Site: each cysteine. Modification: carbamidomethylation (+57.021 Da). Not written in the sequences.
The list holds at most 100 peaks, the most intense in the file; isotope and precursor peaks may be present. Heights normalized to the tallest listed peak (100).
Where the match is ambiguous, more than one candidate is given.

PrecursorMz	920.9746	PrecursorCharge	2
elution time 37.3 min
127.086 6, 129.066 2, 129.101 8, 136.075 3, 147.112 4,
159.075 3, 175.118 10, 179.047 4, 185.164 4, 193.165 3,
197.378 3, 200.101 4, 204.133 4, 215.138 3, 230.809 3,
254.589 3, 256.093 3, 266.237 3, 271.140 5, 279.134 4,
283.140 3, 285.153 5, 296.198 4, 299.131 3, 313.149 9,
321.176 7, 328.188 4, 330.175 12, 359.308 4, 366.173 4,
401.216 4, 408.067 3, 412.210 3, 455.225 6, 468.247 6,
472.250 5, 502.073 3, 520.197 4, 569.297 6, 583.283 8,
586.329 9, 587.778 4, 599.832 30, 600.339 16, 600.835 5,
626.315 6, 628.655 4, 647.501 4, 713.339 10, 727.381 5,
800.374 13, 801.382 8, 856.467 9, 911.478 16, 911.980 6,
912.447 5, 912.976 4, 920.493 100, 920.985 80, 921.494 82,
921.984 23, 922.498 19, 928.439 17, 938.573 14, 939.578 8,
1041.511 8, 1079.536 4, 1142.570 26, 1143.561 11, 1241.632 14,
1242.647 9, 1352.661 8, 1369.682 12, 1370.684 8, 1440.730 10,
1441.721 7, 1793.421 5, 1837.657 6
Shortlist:
#1 TGK[Carbamyl]AAQVTIQSSGTFSSK 90%
Modified residues: carbamylation on K3
Monoisotopic mass: 1839.9327 Da
Error: +1.1 ppm
Intensity explained: 29%
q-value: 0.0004
From protein: Alpha-2-macroglobulin (A2M, P01023)
Observed mass: 1839.935 Da
Peak assignments:
147.112  y(1) +K
321.176  y(3) +SS
468.247  y(4) +F
569.297  y(5) +T
626.315  y(6) +G
713.339  y(7) +S
800.374  y(8) +S
928.439  y(9) +Q
1041.511  y(10) +I
1142.570  y(11) +T
1241.632  y(12) +V
1369.682  y(13) +Q
1440.730  y(14) +A
159.075  b(2) +TG
330.175  b(3) +K[Carbamyl]
401.216  b(4) +A
472.250  b(5) +A
129.101  y(1)-H2O
1352.661  y(13)-NH3
313.149  b(3)-NH3
455.225  b(5)-NH3
583.283  b(6)-NH3
912.447  precursor-NH3++
200.101  internal-AQ
215.138  internal-TI
271.140  internal-AAQ
801.382  y(8) isotope
1370.684  y(13) isotope

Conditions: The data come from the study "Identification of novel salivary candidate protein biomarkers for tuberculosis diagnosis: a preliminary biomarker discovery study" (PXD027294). Species sampled: Homo sapiens. Digestion protease: trypsin. Spectra were acquired by HCD fragmentation; the instrument was Q Exactive.